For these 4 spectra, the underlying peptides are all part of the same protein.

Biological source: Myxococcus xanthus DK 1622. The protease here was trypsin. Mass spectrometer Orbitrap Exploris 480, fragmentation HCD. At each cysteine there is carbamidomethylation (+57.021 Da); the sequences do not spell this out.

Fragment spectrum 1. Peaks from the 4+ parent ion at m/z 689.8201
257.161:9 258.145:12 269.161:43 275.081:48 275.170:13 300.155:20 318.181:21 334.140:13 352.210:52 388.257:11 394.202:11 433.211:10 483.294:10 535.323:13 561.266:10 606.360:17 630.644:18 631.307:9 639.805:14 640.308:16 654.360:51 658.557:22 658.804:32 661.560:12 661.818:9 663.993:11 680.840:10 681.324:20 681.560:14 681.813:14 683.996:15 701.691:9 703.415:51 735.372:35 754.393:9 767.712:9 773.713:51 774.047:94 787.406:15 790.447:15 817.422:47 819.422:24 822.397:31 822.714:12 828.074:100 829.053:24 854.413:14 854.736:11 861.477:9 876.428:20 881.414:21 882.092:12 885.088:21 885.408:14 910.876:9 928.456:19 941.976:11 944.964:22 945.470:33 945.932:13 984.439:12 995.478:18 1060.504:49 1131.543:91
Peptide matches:
1. NCYDTLTHDEERDVFASPAFLQK, probability 0.99
Assigned peaks:
| m/z | ion |
|---|---|
| 275.170 | y2 +QK |
| 388.257 | y3 +L |
| 535.323 | y4 +F |
| 606.360 | y5 +A |
| 703.415 | y6 +P |
| 352.210 | y6++ |
| 790.447 | y7 +S |
| 861.477 | y8 +A |
| 754.393 | y13++ |
| 876.428 | y15++ +DE |
| 944.964 | y16++ +H |
| 995.478 | y17++ +T |
| 663.993 | y17+++ |
| 701.691 | y18+++ +L |
| 735.372 | y19+++ +T |
| 773.713 | y20+++ +D |
| 828.074 | y21+++ +Y |
| 881.414 | y22+++ +C |
| 275.081 | b2 +NC |
| 257.161 | y2-H2O |
| 258.145 | y2-NH3 |
| 318.181 | int(VFA) |
| 433.211 | int(DVFA) |
| 774.047 | y20+++ 13C |
| 945.470 | y16++ 13C |

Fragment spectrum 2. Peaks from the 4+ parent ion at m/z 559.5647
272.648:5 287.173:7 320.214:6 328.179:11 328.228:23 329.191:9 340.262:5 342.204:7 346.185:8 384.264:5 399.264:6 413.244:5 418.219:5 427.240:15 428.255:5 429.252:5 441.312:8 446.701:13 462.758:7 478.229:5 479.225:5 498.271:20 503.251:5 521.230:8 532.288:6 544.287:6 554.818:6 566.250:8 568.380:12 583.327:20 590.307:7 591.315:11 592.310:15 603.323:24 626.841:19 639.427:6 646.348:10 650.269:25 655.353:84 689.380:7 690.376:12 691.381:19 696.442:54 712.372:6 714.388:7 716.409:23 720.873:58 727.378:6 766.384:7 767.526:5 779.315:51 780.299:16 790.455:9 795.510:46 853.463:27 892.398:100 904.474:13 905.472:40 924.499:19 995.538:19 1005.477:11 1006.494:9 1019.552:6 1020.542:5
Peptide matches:
1. KVAVLGAGVMGSGIAAHLANSGVR, probability 0.99
Assigned peaks:
| m/z | ion |
|---|---|
| 532.288 | y5 |
| 603.323 | y6 +A |
| 716.409 | y7 +L |
| 853.463 | y8 +H |
| 427.240 | y8++ |
| 924.499 | y9 +A |
| 462.758 | y9++ |
| 995.538 | y10 +A |
| 498.271 | y10++ |
| 554.818 | y11++ +I |
| 583.327 | y12++ +G |
| 626.841 | y13++ +S |
| 655.353 | y14++ +G |
| 720.873 | y15++ +M |
| 646.348 | y21+++ |
| 568.380 | b6 |
| 639.427 | b7 +A |
| 320.214 | b7++ |
| 696.442 | b8 +G |
| 795.510 | b9 +V |
| 712.372 | y15-NH3++ |
Apparently also in the isolation window: LLLEECWR [z=2] - b3 340.262, y3 521.230, y4 650.269, y5 779.315, y6 892.398, y7 1005.477

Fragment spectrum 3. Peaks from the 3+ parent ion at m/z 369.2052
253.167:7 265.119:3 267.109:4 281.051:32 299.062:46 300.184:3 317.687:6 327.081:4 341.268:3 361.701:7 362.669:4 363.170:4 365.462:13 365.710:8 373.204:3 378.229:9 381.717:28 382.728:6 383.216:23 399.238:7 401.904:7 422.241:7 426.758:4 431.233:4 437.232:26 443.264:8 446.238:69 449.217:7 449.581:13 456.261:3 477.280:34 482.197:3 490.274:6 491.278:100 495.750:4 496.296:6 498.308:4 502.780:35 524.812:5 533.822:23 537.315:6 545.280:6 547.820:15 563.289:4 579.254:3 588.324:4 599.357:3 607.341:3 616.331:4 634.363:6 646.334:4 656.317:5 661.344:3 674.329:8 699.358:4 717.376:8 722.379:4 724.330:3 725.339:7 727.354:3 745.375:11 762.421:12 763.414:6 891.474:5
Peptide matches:
1. TLEYRPQAK, probability 0.99
Assigned peaks:
| m/z | ion |
|---|---|
| 443.264 | y4 |
| 599.357 | y5 +R |
| 300.184 | y5++ |
| 762.421 | y6 +Y |
| 381.717 | y6++ |
| 891.474 | y7 +E |
| 446.238 | y7++ |
| 502.780 | y8++ +L |
| 373.204 | y6-NH3++ |
| 437.232 | y7-H2O++ |
| 449.217 | int(EYR) |
| 545.280 | int(YRPQ) |
Apparently also in the isolation window: LREVTRPEIHAR [z=4] - y3 383.216, b3 399.238, y4 496.296, b4 498.308

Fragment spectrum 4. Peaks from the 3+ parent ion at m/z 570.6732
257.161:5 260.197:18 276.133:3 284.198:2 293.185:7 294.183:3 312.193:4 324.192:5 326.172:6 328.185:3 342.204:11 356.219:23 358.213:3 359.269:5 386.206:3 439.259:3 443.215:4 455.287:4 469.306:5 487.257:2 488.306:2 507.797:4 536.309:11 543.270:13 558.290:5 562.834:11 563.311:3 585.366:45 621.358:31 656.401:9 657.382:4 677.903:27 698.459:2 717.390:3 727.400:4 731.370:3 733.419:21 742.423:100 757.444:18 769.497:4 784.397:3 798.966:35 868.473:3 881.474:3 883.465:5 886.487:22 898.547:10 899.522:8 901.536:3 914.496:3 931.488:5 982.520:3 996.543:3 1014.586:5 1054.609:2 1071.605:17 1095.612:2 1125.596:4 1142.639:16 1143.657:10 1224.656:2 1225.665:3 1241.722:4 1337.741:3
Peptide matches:
1. LLELVAGKETAPEVLK, probability 0.99
Assigned peaks:
| m/z | ion |
|---|---|
| 260.197 | y2 +LK |
| 359.269 | y3 +V |
| 488.306 | y4 +E |
| 585.366 | y5 +P |
| 293.185 | y5++ |
| 656.401 | y6 +A |
| 757.444 | y7 +T |
| 886.487 | y8 +E |
| 1014.586 | y9 +K |
| 507.797 | y9++ |
| 1071.605 | y10 +G |
| 536.309 | y10++ |
| 1142.639 | y11 +A |
| 1241.722 | y12 +V |
| 621.358 | y12++ |
| 677.903 | y13++ +L |
| 742.423 | y14++ +E |
| 798.966 | y15++ +L |
| 356.219 | b3 +LLE |
| 469.306 | b4 +L |
| 1054.609 | b10 |
| 868.473 | y8-H2O |
| 563.311 | y11-NH3++ |
| 733.419 | y14-H2O++ |
| 717.390 | b14-NH3++ |
| 257.161 | int(AGK) |
| 284.198 | int(LVA) |
| 324.192 | int(ELV-H2O) |
| 326.172 | int(PEV) |
| 342.204 | int(ELV) |
| 386.206 | int(AGKE) |
| 439.259 | int(PEVL) |
| 455.287 | int(LELV) |

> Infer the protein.
3-hydroxyacyl-CoA dehydrogenase (MXAN_5136, Q1D233).

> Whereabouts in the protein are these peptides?
KVAVLGAGVMGSGIAAHLANSGVR (7-30), LLELVAGKETAPEVLK (165-180), NCYDTLTHDEERDVFASPAFLQK (263-285), TLEYRPQAK (315-323).

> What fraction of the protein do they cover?
In residues: 72 of 792, or 9%.